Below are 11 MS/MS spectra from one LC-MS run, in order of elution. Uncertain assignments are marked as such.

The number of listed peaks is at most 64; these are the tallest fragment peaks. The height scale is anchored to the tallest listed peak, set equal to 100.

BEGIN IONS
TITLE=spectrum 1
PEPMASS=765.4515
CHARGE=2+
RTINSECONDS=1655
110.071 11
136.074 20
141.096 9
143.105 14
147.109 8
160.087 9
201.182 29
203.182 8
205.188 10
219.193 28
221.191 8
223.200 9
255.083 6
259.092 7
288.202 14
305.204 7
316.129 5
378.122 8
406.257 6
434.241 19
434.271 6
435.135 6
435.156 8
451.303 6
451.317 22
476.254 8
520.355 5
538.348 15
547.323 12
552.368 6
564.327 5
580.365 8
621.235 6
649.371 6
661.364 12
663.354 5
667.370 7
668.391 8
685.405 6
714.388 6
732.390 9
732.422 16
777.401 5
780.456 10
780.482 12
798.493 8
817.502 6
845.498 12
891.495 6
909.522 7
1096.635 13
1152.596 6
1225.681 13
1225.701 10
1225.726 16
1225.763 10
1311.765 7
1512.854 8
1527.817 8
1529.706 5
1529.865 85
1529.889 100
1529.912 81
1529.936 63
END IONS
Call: [iTRAQ8plex]-EALNLFSK[iTRAQ8plex]
Estimated probability: 0.60
Labelled peaks:
a1	406.257
y1	451.317
y2	538.348
y3-NH3	668.391
y3	685.405
b4	732.422
y4-H2O	780.482
y4	798.493
a5	817.502
b5	845.498
p	1529.912

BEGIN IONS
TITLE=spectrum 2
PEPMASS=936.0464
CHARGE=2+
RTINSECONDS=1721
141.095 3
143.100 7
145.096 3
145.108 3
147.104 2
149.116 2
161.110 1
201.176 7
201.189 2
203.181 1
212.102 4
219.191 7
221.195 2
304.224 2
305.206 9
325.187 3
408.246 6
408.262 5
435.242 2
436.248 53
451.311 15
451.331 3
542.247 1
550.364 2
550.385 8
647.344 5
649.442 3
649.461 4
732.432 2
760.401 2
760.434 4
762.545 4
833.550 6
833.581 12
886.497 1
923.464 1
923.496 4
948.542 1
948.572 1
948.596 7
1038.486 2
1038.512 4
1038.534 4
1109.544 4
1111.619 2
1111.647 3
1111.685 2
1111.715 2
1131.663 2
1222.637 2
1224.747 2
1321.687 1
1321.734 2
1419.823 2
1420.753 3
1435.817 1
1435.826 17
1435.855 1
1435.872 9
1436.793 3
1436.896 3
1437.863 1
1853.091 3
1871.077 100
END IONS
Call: [iTRAQ8plex]-MPNIYN[Deamidated]ALVVK[iTRAQ8plex]
Estimated probability: 0.99
Monoisotopic mass: 1870.0848 Da
Precursor mass error: -3.5 ppm
Backbone bonds with an ion: 9 of 10
Labelled peaks:
int. PNI	325.187
a1	408.262
b1	436.248
y1	451.311
y2	550.385
b3	647.344
y3	649.461
b4	760.434
y4	762.545
y5	833.581
b5	923.496
y6	948.596
b6	1038.534
b7	1109.544
y7	1111.685
b8	1222.637
y8	1224.747
b9	1321.734
y10	1435.855

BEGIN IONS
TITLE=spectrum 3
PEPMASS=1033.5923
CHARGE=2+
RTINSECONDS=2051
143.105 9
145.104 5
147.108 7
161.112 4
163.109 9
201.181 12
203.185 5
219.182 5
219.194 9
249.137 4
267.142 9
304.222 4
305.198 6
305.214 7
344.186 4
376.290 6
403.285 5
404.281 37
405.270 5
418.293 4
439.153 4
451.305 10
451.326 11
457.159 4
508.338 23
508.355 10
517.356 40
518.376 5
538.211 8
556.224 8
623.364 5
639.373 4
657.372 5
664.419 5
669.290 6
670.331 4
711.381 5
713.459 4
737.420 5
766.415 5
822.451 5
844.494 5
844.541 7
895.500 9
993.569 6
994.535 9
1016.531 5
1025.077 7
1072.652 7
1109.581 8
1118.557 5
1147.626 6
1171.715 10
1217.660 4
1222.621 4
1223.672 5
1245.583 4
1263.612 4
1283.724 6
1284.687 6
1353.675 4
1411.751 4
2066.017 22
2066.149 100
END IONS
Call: [iTRAQ8plex]-VLPVMIDVGTNN[Deamidated]GK[iTRAQ8plex]
Estimated probability: 0.98
Monoisotopic mass: 2065.1703 Da
Precursor mass error: -0.1 ppm
Backbone bonds with an ion: 11 of 13
Labelled peaks:
cleaved tag	305.214
a1	376.290
b1	404.281
y1	451.326
y2	508.338
b2	517.356
y3	623.364
y4	737.420
y12-H2O(2+)	766.415
b5	844.541
y7	994.535
p-NH3(2+)	1025.077
b7	1072.652
y8	1109.581
b8	1171.715
y10	1353.675

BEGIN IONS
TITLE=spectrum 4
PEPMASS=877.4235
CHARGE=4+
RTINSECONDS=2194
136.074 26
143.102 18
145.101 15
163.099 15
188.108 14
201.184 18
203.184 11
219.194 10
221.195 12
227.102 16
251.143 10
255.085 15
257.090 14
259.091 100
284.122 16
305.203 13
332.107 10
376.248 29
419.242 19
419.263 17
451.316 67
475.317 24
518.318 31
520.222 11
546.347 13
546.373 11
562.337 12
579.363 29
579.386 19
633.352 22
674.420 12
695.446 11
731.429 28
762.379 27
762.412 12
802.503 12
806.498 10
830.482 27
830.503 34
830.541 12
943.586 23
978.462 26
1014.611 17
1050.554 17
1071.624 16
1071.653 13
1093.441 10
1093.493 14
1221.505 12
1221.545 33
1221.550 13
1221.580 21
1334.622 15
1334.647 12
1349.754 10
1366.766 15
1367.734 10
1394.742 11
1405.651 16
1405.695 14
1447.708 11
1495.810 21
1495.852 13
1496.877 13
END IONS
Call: [iTRAQ8plex]-NVN[Deamidated]ESEDQLAYEGPEFTDLDENLQK[iTRAQ8plex]
Estimated probability: 0.85
Other candidates: [iTRAQ8plex]-N[Deamidated]VNESEDQLAYEGPEFTDLDENLQK[iTRAQ8plex], 0.10
Same sequence; the site is what is uncertain.
Monoisotopic mass: 3505.6834 Da
Precursor mass error: -5.3 ppm
Backbone bonds with an ion: 13 of 24
From protein: Mitochondrial glycoprotein (Ahy_A04g019605, A0A445DGA7)
Position in protein: 184-208
Labelled peaks under the best match:
imm. Y	136.074
int. EGP	284.122
int. N[Deamidated]ES	332.107
b1	419.263
y1	451.316
b2	518.318
y2	579.386
b3	633.352
b4	762.379
y4	806.498
b6	978.462
y6	1050.554
b7	1093.493
b8	1221.550
b9	1334.647
b10	1405.695

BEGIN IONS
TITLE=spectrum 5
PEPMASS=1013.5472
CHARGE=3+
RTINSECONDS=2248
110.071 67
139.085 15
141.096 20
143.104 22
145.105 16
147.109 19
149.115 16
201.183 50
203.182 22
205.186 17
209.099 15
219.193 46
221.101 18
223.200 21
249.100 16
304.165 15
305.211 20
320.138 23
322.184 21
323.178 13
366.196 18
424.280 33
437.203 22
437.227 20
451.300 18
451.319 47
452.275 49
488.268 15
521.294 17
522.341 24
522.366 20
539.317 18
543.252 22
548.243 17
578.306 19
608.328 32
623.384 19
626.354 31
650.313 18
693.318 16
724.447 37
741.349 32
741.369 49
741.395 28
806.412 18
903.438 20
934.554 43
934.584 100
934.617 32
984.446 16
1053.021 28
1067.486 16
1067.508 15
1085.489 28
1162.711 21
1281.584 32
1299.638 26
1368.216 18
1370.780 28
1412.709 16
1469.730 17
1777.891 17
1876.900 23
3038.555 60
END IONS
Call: [iTRAQ8plex]-FSSN[Deamidated]ENTLTLGAQHALDPLTTAK[iTRAQ8plex]
Estimated probability: 0.98
Monoisotopic mass: 3037.6182 Da
Precursor mass error: +0.5 ppm
Backbone bonds with an ion: 15 of 22
Labelled peaks:
imm. H	110.071
cleaved tag	305.211
int. HAL	322.184
a1	424.280
y1	451.319
b1	452.275
b2-H2O	521.294
b2	539.317
b3-H2O	608.328
b3	626.354
y4	724.447
b4	741.369
b14(2+)	903.438
y6	934.584
b6	984.446
b17(2+)	1053.021
b7-H2O	1067.486
b7	1085.489
y8	1162.711
b9	1299.638
y10	1370.780
b10	1412.709
b11	1469.730
b15	1876.900

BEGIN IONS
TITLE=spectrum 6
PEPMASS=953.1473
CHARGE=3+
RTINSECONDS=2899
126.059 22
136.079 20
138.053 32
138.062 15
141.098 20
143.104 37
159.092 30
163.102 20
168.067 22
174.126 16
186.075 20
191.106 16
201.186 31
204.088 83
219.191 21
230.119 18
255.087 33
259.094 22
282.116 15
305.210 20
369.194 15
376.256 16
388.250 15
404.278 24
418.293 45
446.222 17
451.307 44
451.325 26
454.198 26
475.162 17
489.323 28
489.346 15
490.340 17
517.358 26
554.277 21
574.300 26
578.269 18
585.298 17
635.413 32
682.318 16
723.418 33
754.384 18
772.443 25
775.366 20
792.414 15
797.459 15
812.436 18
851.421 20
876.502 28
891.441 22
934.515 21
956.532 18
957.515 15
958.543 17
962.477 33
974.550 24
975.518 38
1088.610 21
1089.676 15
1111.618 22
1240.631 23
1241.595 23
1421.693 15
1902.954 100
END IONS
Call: [iTRAQ8plex]-ANSN[Deamidated]AGAAPMMDLLDGFGPSPSK[iTRAQ8plex]
Estimated probability: 0.15
Other candidates: [iTRAQ8plex]-AN[Deamidated]SNAGAAPMMDLLDGFGPSPSK[iTRAQ8plex], 0.10
Same sequence; the site is what is uncertain.
Labelled peaks under the best match:
cleaved tag	305.210
b1	376.256
y1	451.325
y3	635.413
y6	876.502
b7	891.441
b8	962.477
y22(2+)	1241.595

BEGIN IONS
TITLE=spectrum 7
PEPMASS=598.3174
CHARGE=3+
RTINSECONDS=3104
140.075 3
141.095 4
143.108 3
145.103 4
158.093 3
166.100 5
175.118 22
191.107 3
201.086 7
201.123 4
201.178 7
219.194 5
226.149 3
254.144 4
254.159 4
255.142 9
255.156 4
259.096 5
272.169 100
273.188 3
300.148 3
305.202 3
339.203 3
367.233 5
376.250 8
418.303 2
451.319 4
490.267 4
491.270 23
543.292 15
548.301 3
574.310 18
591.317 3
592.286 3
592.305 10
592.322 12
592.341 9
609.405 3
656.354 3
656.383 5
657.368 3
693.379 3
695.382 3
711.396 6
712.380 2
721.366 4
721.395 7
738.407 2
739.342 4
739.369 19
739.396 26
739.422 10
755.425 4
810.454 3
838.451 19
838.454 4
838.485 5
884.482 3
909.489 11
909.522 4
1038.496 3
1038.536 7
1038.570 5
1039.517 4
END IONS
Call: [iTRAQ8plex]-AN[Deamidated]TFVAEVLGVDPR
Estimated probability: 0.99
Monoisotopic mass: 1791.9674 Da
Precursor mass error: -20.6 ppm
Backbone bonds with an ion: 11 of 13
Labelled peaks:
y1-NH3	158.093
y1	175.118
int. AE	201.086
y2-H2O	254.159
y2-NH3	255.142
y2	272.169
b1	376.250
b2	491.270
y5	543.292
b3-H2O	574.310
b3	592.322
y6	656.383
a4	711.396
b4-H2O	721.395
y7-NH3	738.407
b4	739.396
b5	838.454
y8	884.482
b6	909.489
b7	1038.536

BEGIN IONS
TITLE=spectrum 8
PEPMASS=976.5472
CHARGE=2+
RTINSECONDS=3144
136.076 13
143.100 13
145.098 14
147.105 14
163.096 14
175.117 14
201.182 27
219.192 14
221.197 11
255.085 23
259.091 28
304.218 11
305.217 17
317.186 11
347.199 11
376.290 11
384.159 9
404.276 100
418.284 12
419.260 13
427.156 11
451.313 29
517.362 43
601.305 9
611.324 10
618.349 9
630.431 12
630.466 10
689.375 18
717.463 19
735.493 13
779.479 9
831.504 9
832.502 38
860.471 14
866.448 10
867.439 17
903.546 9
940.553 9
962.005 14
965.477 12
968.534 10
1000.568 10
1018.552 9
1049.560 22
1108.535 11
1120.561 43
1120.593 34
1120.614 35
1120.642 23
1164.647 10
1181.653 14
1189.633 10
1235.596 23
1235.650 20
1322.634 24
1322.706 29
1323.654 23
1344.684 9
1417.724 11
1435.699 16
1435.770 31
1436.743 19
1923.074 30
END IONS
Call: [iTRAQ8plex]-VILSN[Deamidated]AAAAFAGMVVGR
Estimated probability: 0.99
Monoisotopic mass: 1951.0868 Da
Precursor mass error: -3.5 ppm
Backbone bonds with an ion: 9 of 16
From protein: Uncharacterized protein (Ahy_A01g004804, A0A445EXA4)
Position in protein: 271-287
Labelled peaks:
y1	175.117
a1	376.290
b1	404.276
b2	517.362
y6-NH3	601.305
y6	618.349
y7	689.375
b5	832.502
b6	903.546
y11	1049.560
y12	1120.593
y13	1235.596
y14	1322.634
y15-H2O	1417.724

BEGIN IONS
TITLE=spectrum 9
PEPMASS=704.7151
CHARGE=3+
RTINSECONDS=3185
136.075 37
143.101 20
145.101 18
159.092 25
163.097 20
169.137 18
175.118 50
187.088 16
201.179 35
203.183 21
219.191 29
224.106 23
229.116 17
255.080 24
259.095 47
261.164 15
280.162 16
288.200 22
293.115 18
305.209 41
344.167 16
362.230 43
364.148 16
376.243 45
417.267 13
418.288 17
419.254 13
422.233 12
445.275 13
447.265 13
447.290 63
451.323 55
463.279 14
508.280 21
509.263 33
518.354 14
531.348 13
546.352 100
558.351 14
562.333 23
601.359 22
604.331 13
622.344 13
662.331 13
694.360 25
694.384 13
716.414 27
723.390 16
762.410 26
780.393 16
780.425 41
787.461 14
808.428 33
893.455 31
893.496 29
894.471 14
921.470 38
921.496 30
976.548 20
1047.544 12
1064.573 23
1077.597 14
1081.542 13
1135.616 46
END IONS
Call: [iTRAQ8plex]-GM[Oxidation]LTGPVTILNWSFVR with an M+1 precursor
Estimated probability: 0.99
Monoisotopic mass: 2110.1552 Da
Backbone bonds with an ion: 11 of 15
Labelled peaks:
imm. W	159.092
y1	175.118
cleaved tag	305.209
b1	362.230
y4	508.280
b2	509.263
b3-CH4SO	558.351
b3-H2O	604.331
b3	622.344
y5	694.360
b5-CH4SO	716.414
b4	723.390
b5-H2O	762.410
b5	780.425
y7	921.496
b7	976.548
b8	1077.597
y9	1135.616

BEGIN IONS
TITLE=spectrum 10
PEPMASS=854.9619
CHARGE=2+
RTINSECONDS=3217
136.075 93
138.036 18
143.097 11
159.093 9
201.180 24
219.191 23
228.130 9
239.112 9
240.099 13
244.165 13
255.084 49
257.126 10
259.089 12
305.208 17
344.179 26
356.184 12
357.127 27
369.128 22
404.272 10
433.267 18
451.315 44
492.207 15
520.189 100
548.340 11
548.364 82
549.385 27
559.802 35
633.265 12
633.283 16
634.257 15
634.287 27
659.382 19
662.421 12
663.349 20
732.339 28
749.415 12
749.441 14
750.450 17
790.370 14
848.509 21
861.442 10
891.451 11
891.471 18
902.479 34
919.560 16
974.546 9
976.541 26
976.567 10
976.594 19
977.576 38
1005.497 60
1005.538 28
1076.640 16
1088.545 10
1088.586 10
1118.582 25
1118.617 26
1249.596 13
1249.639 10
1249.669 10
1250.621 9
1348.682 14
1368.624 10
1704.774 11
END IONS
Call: ELDYLVGAVSNPK[iTRAQ8plex]
Estimated probability: 0.99
Monoisotopic mass: 1707.9350 Da
Precursor mass error: -15.1 ppm
Backbone bonds with an ion: 7 of 12
Labelled peaks:
imm. Y	136.075
int. VGA	228.130
cleaved tag	305.208
y1	451.315
y2	548.364
y3	662.421
y4	749.441
y5	848.509
b8	861.442
y6	919.560
y7	976.567

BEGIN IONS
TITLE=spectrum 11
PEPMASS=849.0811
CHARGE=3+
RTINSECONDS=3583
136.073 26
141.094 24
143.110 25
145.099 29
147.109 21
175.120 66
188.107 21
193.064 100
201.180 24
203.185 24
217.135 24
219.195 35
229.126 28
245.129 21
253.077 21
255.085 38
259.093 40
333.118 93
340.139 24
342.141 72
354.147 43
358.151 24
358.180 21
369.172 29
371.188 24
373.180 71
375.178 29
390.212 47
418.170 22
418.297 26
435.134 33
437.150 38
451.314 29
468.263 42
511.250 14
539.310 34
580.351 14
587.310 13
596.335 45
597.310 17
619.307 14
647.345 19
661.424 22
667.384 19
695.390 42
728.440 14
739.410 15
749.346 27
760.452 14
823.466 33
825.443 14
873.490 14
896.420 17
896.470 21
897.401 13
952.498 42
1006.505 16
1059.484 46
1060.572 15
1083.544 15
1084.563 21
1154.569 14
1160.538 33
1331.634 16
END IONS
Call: [iTRAQ8plex]-YAGVQEMMGLTYFMLDQSR with an M+1 precursor
Estimated probability: 0.99
Monoisotopic mass: 2543.2165 Da
Backbone bonds with an ion: 12 of 18
Labelled peaks:
imm. Y	136.073
y1	175.120
y3-NH3	373.180
y6(2+)	375.178
y3	390.212
b2	539.310
b3	596.335
b4	695.390
y6	749.346
b5	823.466
y7	896.420
b6	952.498
y8	1059.484
b7	1083.544
y9	1160.538

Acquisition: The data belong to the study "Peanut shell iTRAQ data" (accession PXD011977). Derived from Arachis hypogaea. Recorded for this sample: run type: fraction series; material: shell; extract: high-pH reversed-phase peptide fraction; itraq channels: mixed treatment conditions. Digest: trypsin. The spectra were recorded on TripleTOF 5600.